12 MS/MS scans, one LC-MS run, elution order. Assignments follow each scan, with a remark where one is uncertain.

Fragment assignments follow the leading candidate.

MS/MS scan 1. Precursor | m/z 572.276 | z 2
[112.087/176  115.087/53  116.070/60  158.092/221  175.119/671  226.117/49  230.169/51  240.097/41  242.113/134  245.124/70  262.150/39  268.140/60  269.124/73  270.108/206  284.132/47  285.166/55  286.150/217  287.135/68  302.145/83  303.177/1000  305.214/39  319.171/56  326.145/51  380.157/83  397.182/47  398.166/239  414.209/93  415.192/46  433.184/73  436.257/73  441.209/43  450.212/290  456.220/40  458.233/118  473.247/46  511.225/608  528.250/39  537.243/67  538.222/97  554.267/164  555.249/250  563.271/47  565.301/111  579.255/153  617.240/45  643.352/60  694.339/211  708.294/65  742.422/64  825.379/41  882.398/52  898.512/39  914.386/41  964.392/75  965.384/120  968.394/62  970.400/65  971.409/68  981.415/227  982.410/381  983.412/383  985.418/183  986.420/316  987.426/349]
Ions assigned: y1 175.119; y2 262.150; y3 319.171; y4 450.212; y5 579.255; y6 708.294; b1 436.257; b2 565.301; b3 694.339; b4 825.379; b5 882.398; y1-NH3 158.092; y2-NH3 245.124; y3-NH3 302.145; y4-NH3 433.184; precursor-H2O++ 563.271; Imm-R-NH3 112.087; intact tag 305.214
Candidate sequences: {"(+304.21)-MEEMGSR": "almost certain"}
Elemental formula: C39[13C]7H79N11[15N]2O16S2
Organism: Homo sapiens

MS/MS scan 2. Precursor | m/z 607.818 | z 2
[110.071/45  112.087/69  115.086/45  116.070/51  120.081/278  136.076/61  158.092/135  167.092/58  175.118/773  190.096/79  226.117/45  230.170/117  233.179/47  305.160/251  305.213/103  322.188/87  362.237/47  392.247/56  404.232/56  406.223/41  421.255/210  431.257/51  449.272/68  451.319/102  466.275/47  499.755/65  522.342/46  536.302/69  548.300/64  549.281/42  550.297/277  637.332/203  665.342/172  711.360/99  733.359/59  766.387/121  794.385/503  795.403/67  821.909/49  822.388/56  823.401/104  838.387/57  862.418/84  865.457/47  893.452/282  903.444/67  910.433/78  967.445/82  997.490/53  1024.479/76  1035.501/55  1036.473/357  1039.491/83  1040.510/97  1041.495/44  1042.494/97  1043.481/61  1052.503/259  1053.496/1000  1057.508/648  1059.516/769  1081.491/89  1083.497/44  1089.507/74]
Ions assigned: y1 175.118; y2 322.188; y3 421.255; y4 550.297; y7 823.401; b1 392.247; b2 449.272; b3 536.302; b4 665.342; b5 794.385; b6 893.452; b7 1040.510; y1-NH3 158.092; y2-NH3 305.160; y3-NH3 404.232; b2-H2O 431.257; a5 766.387; a6 865.457; Imm-R-NH3 112.087; Imm-F 120.081; intact tag 305.213
Candidate sequences: {"(+304.21)-SGSEEVFR": "almost certain"}
Elemental formula: C46[13C]7H84N12[15N]2O18
Organism: Homo sapiens

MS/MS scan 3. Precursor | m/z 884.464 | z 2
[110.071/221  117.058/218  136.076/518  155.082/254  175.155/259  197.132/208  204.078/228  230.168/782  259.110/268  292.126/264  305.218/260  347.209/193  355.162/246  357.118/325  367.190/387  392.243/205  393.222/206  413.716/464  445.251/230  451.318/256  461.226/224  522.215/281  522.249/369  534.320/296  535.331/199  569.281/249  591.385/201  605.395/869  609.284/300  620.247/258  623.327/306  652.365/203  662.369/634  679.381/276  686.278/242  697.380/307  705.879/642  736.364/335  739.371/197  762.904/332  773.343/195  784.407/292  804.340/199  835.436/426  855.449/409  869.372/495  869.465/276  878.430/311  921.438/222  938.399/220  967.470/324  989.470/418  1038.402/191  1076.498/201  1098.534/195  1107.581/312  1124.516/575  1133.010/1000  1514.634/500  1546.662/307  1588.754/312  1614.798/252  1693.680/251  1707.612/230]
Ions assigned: y1 451.318; y3 605.395; b3 662.369; b6 989.470; b7 1076.498
Candidate sequences: {"(+304.21)-LEDPDDSSPGK(+304.21)": "highly likely"}
Elemental formula: C63[13C]14H124N14[15N]4O28
Organism: Homo sapiens

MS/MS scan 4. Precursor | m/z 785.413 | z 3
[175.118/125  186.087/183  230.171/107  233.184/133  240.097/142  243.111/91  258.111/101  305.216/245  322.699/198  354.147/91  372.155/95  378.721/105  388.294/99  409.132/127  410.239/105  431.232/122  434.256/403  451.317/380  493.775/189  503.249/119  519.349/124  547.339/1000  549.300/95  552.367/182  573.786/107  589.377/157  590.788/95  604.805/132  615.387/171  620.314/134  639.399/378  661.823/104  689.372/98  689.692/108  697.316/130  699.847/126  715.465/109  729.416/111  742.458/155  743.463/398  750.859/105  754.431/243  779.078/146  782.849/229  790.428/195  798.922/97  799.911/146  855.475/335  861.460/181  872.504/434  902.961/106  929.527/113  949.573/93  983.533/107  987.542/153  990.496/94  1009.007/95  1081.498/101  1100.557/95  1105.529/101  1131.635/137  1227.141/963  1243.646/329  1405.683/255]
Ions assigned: y1 451.317; y2 552.367; y3 639.399; y4 754.431; y5 855.475; y6 983.533; b1 434.256; b2 547.339; b4 743.463; b5 872.504; b6 929.527; b9 1243.646; a2 519.349; a4 715.465; GGQ internal 243.111; intact tag 305.216
Candidate sequences: {"(+304.21)-EIPVEGGQEQQTDSTK(+304.21)": "almost certain"}
Elemental formula: C87[13C]14H166N22[15N]4O37
Organism: Homo sapiens

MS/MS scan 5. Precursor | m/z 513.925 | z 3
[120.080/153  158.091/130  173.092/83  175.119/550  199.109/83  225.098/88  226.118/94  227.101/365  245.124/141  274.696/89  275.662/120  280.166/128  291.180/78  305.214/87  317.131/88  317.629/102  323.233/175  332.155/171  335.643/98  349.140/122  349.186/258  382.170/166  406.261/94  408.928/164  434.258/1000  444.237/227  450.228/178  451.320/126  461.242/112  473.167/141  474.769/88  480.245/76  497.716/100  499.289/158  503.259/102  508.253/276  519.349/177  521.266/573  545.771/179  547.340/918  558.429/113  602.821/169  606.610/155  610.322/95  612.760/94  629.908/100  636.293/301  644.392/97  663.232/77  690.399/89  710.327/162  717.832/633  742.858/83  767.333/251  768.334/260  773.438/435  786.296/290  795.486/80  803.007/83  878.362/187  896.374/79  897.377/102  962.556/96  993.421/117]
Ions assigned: y1 175.119; y3 349.186; y4 450.228; y5 521.266; y6 636.293; y7 767.333; y8 896.374; y9 993.421; b1 434.258; b2 547.340; b3 644.392; b4 773.438; y1-NH3 158.091; y2-NH3 245.124; y3-NH3 332.155; y5-H2O 503.259; y8-H2O 878.362; a1 406.261; a2 519.349; precursor-NH3+++ 508.253; AT internal 173.092; PE-CO internal 199.109; PE internal 227.101; PEMD internal 473.167; intact tag 305.214
Candidate sequences: {"(+304.21)-ELPEMDATSSR": "almost certain"}
Elemental formula: C57[13C]7H107N15[15N]2O24S
Organism: Homo sapiens

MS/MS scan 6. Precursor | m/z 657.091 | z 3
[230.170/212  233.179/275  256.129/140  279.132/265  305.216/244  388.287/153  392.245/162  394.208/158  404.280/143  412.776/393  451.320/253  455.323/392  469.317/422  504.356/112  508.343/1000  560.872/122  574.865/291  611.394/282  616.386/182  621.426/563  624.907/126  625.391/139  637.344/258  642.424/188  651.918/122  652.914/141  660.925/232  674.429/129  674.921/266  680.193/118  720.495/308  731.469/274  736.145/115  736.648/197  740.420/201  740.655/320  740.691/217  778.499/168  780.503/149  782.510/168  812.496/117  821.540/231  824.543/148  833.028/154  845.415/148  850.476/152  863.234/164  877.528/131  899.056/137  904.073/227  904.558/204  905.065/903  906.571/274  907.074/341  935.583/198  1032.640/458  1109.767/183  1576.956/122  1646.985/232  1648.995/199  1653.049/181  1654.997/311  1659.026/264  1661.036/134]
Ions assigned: y1 451.320; y2 508.343; y3 621.426; y4 720.495; y5 821.540; y6 935.583; y7 1032.640; b1 392.245; b2 824.543; b2++ 412.776; b3++ 469.317; b5++ 574.865; b6++ 625.391; b7++ 674.921; b8++ 731.469; y9-H2O++ 780.503; b6-H2O++ 616.386; intact tag 305.216
Candidate sequences: {"(+304.21)-SK(+304.21)LPNTVLGK(+304.21)": "almost certain"}
Elemental formula: C71[13C]21H160N16[15N]6O23
Organism: Homo sapiens

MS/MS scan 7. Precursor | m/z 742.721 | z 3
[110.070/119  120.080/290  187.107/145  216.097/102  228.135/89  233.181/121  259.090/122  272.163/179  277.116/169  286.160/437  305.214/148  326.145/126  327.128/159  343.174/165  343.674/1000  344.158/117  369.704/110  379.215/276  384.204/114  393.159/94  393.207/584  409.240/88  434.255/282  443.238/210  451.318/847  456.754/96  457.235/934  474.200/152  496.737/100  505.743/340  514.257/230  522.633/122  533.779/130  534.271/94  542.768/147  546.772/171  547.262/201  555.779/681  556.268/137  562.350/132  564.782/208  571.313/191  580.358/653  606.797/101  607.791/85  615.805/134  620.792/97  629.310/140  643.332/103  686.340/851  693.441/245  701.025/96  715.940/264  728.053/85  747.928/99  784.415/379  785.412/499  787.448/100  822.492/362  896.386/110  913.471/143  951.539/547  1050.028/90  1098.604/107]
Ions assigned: y1 451.318; y2 580.358; y3 693.441; y4 822.492; y5 951.539; y6 1098.604; b1 434.255; b2 571.313; b2++ 286.160; b3 686.340; b3++ 343.674; b4 785.412; b4++ 393.207; b5 913.471; b5++ 457.235; b6++ 514.257; b7++ 564.782; y2-H2O 562.350; b4-H2O++ 384.204; b6-NH3++ 505.743; b7-H2O++ 555.779; b7-NH3++ 556.268; b8-H2O++ 629.310; NT internal 216.097; VQ internal 228.135; EE internal 259.090; FE internal 277.116; Imm-H 110.070; Imm-F 120.080; intact tag 305.214
Candidate sequences: {"(+304.21)-EHDVQNTFEELEK(+304.21)": "almost certain"}
Elemental formula: C85[13C]14H154N20[15N]4O33
Organism: Homo sapiens

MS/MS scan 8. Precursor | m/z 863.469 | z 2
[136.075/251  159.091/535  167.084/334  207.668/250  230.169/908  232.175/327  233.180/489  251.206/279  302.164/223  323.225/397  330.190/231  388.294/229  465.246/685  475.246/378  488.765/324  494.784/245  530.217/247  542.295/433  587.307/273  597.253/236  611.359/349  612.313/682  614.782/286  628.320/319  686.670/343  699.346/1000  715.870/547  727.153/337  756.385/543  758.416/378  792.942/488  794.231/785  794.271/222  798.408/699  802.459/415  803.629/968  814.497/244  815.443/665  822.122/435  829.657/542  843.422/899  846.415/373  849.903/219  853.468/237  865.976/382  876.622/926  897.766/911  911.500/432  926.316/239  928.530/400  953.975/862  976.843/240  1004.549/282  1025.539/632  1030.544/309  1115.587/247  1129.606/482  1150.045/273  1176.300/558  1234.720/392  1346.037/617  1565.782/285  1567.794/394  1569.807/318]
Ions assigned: y2 611.359; y3 758.416; y4 815.443; y5 928.530; b1 465.246; b2 612.313; b3 699.346; b4 798.408; b5 911.500; b7 1115.587
Candidate sequences: {"(+304.21)-C(+57.02)FSVLGFC(+57.02)K(+304.21)": "almost certain"}
Elemental formula: C66[13C]14H126N14[15N]4O19S2
Organism: Homo sapiens

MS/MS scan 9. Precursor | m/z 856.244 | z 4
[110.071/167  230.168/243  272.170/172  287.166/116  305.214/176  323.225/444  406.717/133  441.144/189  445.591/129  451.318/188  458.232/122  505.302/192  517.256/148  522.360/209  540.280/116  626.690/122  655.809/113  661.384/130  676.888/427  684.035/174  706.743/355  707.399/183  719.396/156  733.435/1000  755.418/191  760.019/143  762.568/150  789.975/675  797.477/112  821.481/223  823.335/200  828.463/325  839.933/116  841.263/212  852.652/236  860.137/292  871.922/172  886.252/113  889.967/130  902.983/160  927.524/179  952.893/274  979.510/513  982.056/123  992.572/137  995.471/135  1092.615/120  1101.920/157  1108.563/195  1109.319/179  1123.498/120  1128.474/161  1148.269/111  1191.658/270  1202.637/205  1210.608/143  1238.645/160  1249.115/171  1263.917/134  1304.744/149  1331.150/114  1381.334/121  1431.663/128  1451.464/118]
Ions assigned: y2 272.170; y6 719.396; y8 979.510; y10 1191.658; y11 1304.744; b6++ 676.888; b7++ 733.435; b8++ 789.975; PNSQL internal 540.280; Imm-H 110.071; intact tag 305.214
Candidate sequences: {"(+304.21)-K(+304.21)QEWTAIIPNSQLIVIPYPHNVPR": "highly likely"}
Elemental formula: C147[13C]14H255N37[15N]4O40
Organism: Homo sapiens

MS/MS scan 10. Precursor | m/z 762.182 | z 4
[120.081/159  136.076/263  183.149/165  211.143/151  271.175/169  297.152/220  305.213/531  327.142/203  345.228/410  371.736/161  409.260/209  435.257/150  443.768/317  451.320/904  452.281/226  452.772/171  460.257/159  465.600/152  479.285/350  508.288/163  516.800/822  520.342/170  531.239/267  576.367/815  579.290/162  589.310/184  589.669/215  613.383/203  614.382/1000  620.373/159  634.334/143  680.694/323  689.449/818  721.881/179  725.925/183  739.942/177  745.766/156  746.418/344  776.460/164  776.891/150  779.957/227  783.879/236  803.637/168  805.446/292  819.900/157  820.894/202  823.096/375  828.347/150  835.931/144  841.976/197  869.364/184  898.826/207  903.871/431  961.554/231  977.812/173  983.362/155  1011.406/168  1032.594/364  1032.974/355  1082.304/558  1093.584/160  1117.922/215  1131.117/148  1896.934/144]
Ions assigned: y1 451.320; y2 614.382; b3 576.367; b4 689.449; b8 1032.594; PAQ internal 297.152; Imm-Y 136.076; intact tag 305.213
Candidate sequences: {"(+304.21)-ISALQSAGVVVSM(+15.99)SPAQLGTTIYK(+304.21)": "about even"}

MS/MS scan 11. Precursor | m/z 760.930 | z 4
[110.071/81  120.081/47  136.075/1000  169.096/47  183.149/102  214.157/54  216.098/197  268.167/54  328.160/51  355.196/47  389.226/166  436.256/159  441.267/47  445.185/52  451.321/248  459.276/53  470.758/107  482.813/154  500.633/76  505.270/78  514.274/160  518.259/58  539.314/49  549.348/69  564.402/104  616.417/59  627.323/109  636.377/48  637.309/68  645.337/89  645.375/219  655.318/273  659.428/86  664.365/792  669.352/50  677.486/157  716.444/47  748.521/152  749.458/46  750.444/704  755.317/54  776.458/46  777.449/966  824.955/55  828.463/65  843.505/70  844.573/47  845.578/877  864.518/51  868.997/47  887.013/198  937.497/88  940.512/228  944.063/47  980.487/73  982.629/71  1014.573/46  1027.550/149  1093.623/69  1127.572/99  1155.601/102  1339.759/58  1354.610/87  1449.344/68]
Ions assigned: y1 451.321; y2 564.402; y3 677.486; y4 748.521; y5 845.578; y6 982.629; y9++ 645.375; y11++ 750.444; y11+++ 500.633; y13++ 843.505; y14++ 887.013; b1 436.256; b2 549.348; b3 664.365; b4 777.449; b5 940.512; b6 1027.550; b7 1155.601; a3 636.377; a4 749.458; PA internal 169.096; SQ internal 216.098; PIG internal 268.167; GYSH internal 445.185; PIGYS internal 518.259; PIGYSH internal 655.318; Imm-H 110.071; Imm-Y 136.075
Candidate sequences: {"(+304.21)-MLDLYSQISSVPIGYSHPALLK(+304.21)": "almost certain"}
Elemental formula: C128[13C]14H228N28[15N]4O38S
Organism: Homo sapiens

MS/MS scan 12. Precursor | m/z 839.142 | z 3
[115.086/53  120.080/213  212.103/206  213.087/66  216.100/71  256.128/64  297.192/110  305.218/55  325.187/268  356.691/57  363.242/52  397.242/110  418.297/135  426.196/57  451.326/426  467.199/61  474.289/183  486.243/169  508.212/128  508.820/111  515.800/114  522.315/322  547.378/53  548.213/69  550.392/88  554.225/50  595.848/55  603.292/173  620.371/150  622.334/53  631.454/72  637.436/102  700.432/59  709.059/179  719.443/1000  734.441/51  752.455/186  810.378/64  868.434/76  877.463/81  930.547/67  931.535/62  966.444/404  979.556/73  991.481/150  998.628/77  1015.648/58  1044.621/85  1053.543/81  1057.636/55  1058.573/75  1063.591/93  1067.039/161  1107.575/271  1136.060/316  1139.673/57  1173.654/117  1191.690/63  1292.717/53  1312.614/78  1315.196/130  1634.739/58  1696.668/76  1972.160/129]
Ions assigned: y1 451.326; y2 550.392; y3 637.436; y4 752.455; b1 418.297; b3 620.371; b4 719.443; b6 930.547; y4-H2O 734.441; y7-H2O 1063.591; b8-NH3 1173.654; PNL internal 325.187; Imm-F 120.080; intact tag 305.218
Candidate sequences: {"(+304.21)-LMAVPNLFMLETVDSVK(+304.21)": "highly likely"}
Elemental formula: C102[13C]14H193N21[15N]4O31S2
Organism: Homo sapiens

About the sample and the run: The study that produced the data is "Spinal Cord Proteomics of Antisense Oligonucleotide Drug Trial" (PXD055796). Taxonomy: Homo sapiens. Experimental condition: run type: fraction series; material: spinal cord tissue; extract: high-pH reversed-phase peptide fraction; fraction: 43. Digestion of the proteins employed trypsin. The fragmentation method was HCD, and the measurements were made on Orbitrap Astral.